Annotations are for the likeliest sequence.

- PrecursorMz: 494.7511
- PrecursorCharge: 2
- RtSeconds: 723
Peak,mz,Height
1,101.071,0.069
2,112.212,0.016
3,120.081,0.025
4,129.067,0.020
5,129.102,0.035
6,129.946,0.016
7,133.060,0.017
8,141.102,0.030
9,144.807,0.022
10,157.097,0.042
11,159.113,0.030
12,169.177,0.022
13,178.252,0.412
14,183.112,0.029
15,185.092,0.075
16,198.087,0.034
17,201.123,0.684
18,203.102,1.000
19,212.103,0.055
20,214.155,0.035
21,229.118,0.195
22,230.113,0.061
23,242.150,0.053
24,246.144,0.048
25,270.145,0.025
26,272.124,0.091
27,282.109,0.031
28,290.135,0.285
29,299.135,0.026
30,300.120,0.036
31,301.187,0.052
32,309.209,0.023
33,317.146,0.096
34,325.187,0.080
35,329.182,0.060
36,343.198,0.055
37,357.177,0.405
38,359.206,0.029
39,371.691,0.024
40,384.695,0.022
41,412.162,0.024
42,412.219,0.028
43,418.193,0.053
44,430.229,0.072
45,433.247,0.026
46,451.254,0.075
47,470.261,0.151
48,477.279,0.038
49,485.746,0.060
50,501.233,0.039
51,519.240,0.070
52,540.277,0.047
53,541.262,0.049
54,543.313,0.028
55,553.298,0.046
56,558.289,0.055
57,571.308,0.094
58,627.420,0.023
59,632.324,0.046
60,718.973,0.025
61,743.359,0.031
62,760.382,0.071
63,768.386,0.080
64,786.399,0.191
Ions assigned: 133.060 [y2 +GG]; 519.240 [y6]; 632.324 [y7 +L]; 760.382 [y8 +Q]; 229.118 [b2 +EV]; 357.177 [b3 +Q]; 470.261 [b4 +L]; 501.233 [y6-H2O]; 743.359 [y8-NH3]; 201.123 [a2]; 329.182 [a3]; 485.746 [parent-H2O^2]; 101.071 [imm Q]
Call: EVQLVETGGG (confidence 0.35)
Measured neutral mass: 987.488 Da

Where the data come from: The analysed material came from Homo sapiens. Proteins were subjected to digestion with trypsin. Instrument: Orbitrap Fusion Lumos; fragmentation: HCD.